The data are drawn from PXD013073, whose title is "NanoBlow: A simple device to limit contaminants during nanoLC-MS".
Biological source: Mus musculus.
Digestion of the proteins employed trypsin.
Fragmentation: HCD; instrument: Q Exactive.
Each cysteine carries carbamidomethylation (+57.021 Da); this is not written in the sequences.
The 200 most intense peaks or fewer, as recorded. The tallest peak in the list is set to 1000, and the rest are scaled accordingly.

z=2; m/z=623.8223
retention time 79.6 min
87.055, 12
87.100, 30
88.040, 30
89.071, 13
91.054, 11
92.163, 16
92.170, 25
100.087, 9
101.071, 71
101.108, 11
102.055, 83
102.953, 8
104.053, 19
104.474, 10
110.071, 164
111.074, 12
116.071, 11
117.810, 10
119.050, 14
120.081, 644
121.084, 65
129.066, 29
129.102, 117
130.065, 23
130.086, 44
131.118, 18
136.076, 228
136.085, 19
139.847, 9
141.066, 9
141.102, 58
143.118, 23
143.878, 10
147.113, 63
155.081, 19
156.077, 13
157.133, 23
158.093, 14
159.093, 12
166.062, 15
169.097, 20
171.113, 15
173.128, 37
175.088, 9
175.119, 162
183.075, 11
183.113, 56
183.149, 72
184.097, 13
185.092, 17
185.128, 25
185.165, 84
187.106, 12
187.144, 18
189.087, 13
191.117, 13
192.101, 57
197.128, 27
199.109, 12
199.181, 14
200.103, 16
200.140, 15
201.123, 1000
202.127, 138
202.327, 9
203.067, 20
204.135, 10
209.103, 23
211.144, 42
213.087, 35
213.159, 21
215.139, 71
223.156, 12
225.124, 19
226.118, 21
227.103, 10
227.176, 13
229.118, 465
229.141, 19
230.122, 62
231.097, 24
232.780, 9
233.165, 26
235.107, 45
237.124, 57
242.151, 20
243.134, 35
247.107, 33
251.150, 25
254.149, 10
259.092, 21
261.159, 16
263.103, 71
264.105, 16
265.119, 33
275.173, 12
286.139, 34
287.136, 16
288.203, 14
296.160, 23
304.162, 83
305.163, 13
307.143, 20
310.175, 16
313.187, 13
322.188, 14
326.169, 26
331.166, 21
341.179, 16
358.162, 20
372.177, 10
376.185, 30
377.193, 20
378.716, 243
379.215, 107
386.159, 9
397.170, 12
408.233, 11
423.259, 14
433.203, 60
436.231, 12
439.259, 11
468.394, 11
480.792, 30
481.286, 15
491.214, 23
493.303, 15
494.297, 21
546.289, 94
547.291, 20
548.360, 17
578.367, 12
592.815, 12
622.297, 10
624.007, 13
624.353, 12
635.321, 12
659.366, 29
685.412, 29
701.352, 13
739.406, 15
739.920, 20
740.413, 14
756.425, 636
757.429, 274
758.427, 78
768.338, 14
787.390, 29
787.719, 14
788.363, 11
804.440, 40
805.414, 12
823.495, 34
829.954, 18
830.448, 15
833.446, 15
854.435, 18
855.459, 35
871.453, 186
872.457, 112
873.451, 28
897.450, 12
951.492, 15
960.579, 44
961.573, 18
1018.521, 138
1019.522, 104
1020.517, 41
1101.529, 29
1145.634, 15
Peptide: DLFDPIIEER - 0.99
Mods: none | Monoisotopic mass: 1245.6241 Da | Precursor error: +4.8 ppm | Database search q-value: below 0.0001 | Organism: Mus musculus
Ion assignments: a(2) = 201.123, F immonium = 120.081, y(6) = 756.425, b(2) = 229.118, y(6)+i = 757.429, y(6)²⁺ = 378.716, y(7) = 871.453, y(1) = 175.119, y(8) = 1018.521, a(2)+i = 202.127, y(7)+i = 872.457, y(6)²⁺+i = 379.215, y(8)+i = 1019.522, y(4) = 546.289, E immonium = 102.055, y(2) = 304.162, y(6)+2i = 758.427, int PI-CO = 183.149, int IE-CO = 215.139, int FD = 263.103, F immonium+i = 121.084, b(2)+i = 230.122, y(3) = 433.203, int FD-CO = 235.107, int PI = 211.144, y(8)+2i = 1020.517, int DP = 213.087, int IE = 243.134, b(3) = 376.185, a(1) = 88.040, y(5) = 659.366, int LF-CO = 233.165, int DPI = 326.169, int EE-CO = 231.097, b(4) = 491.214, int EE = 259.092, y(4)+i = 547.291, int IE-H2O = 225.124, int DP-CO = 185.092, int FD+i = 264.105, y(2)-NH3 = 287.136, int LF = 261.159, y(1)-NH3 = 158.093, int II-CO = 199.181, y(2)+i = 305.163, int II = 227.176, b(6) = 701.352, y(7)²⁺ = 436.231, int IEE = 372.177